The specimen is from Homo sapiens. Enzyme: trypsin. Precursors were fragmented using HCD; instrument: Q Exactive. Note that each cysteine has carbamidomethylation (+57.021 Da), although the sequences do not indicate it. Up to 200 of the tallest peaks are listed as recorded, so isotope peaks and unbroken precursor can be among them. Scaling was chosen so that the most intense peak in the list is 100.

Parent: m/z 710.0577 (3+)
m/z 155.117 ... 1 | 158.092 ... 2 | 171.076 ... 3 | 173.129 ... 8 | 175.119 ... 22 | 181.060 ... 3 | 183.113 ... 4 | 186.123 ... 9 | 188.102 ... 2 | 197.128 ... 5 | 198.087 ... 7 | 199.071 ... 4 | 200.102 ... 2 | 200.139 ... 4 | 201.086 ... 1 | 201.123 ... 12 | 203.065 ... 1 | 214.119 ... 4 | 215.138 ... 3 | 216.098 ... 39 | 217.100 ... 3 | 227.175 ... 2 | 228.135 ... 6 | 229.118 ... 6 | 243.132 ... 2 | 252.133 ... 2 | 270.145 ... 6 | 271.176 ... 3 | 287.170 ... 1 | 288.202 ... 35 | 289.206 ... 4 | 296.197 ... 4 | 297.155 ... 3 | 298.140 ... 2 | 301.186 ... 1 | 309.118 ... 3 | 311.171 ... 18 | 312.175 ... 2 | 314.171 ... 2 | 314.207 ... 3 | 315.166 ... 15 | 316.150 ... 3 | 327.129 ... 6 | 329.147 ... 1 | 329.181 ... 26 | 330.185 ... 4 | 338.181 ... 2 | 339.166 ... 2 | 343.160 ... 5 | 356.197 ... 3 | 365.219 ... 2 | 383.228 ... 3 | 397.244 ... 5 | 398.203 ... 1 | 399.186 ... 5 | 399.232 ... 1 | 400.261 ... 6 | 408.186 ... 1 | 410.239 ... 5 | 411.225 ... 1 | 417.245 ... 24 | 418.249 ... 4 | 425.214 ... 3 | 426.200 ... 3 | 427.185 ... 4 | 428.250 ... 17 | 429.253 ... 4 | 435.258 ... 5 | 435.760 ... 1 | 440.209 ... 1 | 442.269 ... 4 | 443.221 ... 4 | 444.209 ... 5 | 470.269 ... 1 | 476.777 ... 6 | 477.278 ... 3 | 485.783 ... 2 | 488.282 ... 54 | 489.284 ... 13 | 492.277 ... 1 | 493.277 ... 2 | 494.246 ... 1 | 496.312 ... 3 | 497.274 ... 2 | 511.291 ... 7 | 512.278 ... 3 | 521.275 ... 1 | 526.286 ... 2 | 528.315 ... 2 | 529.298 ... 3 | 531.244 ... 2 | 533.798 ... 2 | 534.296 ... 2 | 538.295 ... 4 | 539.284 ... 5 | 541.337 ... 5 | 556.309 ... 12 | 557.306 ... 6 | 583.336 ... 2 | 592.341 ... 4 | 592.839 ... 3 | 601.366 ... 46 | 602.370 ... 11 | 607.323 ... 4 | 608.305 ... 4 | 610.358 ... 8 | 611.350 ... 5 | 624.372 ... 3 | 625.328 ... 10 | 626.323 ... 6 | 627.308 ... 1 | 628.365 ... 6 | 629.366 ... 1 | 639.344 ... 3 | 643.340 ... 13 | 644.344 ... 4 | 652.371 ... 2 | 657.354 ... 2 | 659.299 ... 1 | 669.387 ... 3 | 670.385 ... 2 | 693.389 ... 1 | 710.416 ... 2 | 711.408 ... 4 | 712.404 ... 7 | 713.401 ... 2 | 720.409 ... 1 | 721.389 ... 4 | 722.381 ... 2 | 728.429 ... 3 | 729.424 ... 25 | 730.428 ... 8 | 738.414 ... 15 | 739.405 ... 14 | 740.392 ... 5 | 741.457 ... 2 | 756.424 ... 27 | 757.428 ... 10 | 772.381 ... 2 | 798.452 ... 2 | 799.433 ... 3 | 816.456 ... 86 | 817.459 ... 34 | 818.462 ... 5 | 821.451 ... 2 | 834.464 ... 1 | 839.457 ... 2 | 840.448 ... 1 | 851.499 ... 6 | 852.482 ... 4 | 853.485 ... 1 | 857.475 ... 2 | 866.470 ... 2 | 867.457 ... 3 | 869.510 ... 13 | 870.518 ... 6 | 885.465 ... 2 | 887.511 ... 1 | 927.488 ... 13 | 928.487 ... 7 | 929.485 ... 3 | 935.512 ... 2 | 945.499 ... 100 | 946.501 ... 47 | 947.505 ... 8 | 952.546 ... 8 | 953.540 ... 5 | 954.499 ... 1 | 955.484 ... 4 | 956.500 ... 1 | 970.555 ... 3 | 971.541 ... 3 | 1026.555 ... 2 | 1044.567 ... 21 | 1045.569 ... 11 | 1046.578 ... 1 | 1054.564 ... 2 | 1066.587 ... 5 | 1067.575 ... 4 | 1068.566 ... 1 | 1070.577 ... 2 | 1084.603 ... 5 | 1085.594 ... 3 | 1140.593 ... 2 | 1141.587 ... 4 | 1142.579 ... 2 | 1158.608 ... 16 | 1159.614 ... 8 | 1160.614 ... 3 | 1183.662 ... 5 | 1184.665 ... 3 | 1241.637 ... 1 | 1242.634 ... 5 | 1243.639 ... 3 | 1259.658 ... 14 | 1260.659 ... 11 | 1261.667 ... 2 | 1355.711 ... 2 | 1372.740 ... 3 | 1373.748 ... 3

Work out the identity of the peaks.
175.119 (y1), 288.202 (y2), 417.245 (y3), 488.282 (y4), 601.366 (y5), 301.186 (y5++), 729.424 (y6), 365.219 (y6++), 816.456 (y7), 945.499 (y8), 1044.567 (y9), 1158.608 (y10), 1259.658 (y11), 1372.740 (y12), 201.123 (b2), 329.181 (b3), 428.250 (b4), 556.309 (b5), 643.340 (b6), 756.424 (b7), 869.510 (b8), 970.555 (b9), 1084.603 (b10), 1183.662 (b11), 158.092 (y1-NH3), 271.176 (y2-NH3), 399.232 (y3-H2O), 470.269 (y4-H2O), 712.404 (y6-NH3), 798.452 (y7-H2O), 799.433 (y7-NH3), 927.488 (y8-H2O), 1026.555 (y9-H2O), 1140.593 (y10-H2O), 1141.587 (y10-NH3), 1241.637 (y11-H2O), 1242.634 (y11-NH3), 1355.711 (y12-NH3), 183.113 (b2-H2O), 311.171 (b3-H2O), 410.239 (b4-H2O), 411.225 (b4-NH3), 538.295 (b5-H2O), 539.284 (b5-NH3), 625.328 (b6-H2O), 738.414 (b7-H2O), 851.499 (b8-H2O), 852.482 (b8-NH3), 952.546 (b9-H2O), 1066.587 (b10-H2O), 1067.575 (b10-NH3), 173.129 (a2), 528.315 (a5), 728.429 (a7), 186.123 (int NV-CO), 188.102 (int SQ-CO), 197.128 (int IT-H2O), 198.087 (int SQ-H2O), 200.139 (int QV-CO), 201.086 (int AE), 214.119 (int NV), 215.138 (int IT), 216.098 (int SQ), 227.175 (int LI), 228.135 (int QV), 229.118 (int VE), 243.132 (int EI), 296.197 (int SLI-H2O), 297.155 (int SQV-H2O), 298.140 (int VES-H2O), 314.171 (int LAE), 314.207 (int SLI), 315.166 (int SQV), 316.150 (int VES), 343.160 (int NVE), 442.269 (int QSLI), 443.221 (int SQVQ), 444.209 (int TNVE), 217.100 (int SQ isotope), 289.206 (y2 isotope), 312.175 (b3-H2O isotope), 330.185 (b3 isotope), 418.249 (y3 isotope), 429.253 (b4 isotope), 489.284 (y4 isotope), 602.370 (y5 isotope), 644.344 (b6 isotope), 713.401 (y6-NH3 isotope), 730.428 (y6 isotope), 757.428 (b7 isotope), 817.459 (y7 isotope), 818.462 (y7 2nd isotope), 853.485 (b8-NH3 isotope), 870.518 (b8 isotope), 928.487 (y8-H2O isotope), 929.485 (y8-H2O 2nd isotope), 946.501 (y8 isotope), 947.505 (y8 2nd isotope), 1045.569 (y9 isotope), 1046.578 (y9 2nd isotope), 1159.614 (y10 isotope), 1160.614 (y10 2nd isotope), 1184.665 (b11 isotope), 1243.639 (y11-NH3 isotope), 1260.659 (y11 isotope), 1261.667 (y11 2nd isotope), 1373.748 (y12 isotope)

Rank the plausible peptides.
{"LSQVQSLITNVESQLAEIR": 0.99}

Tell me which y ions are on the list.
y1, y2, y3, y4, y5, y6, y7, y8, y9, y10, y11 and y12.

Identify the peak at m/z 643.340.
Ion: b6. m/z: 643.340. Corresponds to the first 6 residues (LSQVQS), charge 1+.

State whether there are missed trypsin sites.
None were missed.

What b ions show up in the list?
b2, b3, b4, b5, b6, b7, b8, b9, b10 and b11.